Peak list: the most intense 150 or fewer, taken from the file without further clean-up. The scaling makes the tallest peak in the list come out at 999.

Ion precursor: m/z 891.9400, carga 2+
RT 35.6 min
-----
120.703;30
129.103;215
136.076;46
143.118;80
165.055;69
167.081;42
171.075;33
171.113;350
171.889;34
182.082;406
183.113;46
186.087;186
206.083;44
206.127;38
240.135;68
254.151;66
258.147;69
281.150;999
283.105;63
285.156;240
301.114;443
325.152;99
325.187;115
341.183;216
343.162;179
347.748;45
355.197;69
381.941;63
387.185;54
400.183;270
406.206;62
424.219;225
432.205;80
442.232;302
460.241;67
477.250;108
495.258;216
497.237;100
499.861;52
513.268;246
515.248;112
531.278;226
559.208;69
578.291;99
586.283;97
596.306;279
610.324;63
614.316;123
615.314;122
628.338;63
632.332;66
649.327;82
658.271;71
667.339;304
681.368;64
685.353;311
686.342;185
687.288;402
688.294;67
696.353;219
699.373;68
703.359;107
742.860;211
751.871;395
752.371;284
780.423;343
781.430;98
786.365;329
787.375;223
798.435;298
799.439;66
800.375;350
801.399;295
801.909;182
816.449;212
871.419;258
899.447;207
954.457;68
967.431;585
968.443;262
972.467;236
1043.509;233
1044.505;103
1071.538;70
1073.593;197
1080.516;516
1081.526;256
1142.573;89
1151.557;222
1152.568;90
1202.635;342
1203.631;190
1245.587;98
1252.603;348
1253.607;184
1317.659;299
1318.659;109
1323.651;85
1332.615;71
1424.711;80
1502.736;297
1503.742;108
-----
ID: VASTTATALKEEDGQVY
Estimated probability: 0.99
PTMs: none
Formula: C76H123N19O30
Monoisotopic mass: 1781.8683 Da
Share of listed intensity explained: 59%
Bonds covered: 13 of 16
From protein: Beta,beta-carotene 15,15'-dioxygenase (BCO1, Q9HAY6)
Location: 378-394
Neutral mass: 1781.865 Da
Residues the ladder does not order: V1-A2, K10-E11, G14-Q15
Explained peaks: y1 +Y 182.082 | y2 +V 281.150 | y8 967.431 | y9 +L 1080.516 | y10 +A 1151.557 | y11 +T 1252.603 | y12 +A 1323.651 | y13 +T 1424.711 | b2 +VA 171.113 | b3 +S 258.147 | b5 +TT 460.241 | b6 +A 531.278 | b7 +T 632.332 | b8 +A 703.359 | b9 +L 816.449 | b11 +KE 1073.593 | b12 +E 1202.635 | b13 +D 1317.659 | b15 +GQ 1502.736 | b15++ 751.871 | b16++ +V 801.399 | b3-H2O 240.135 | b4-H2O 341.183 | b5-H2O 442.232 | b6-H2O 513.268 | b7-H2O 614.316 | b8-H2O 685.353 | b9-H2O 798.435 | b15-H2O++ 742.860 | a2 143.118 | internal GQ 186.087 | internal GQV 285.156 | internal DGQ 301.114 | internal KEE 387.185 | internal DGQV 400.183 | imm. Y 136.076 | b15++ iso1 752.371 | b9-H2O iso1 799.439 | y8 iso1 968.443 | y9 iso1 1081.526 | y10 iso1 1152.568 | b12 iso1 1203.631 | y11 iso1 1253.607 | b13 iso1 1318.659 | b15 iso1 1503.742

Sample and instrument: Sample source (organism): Homo sapiens. Fragmented by HCD.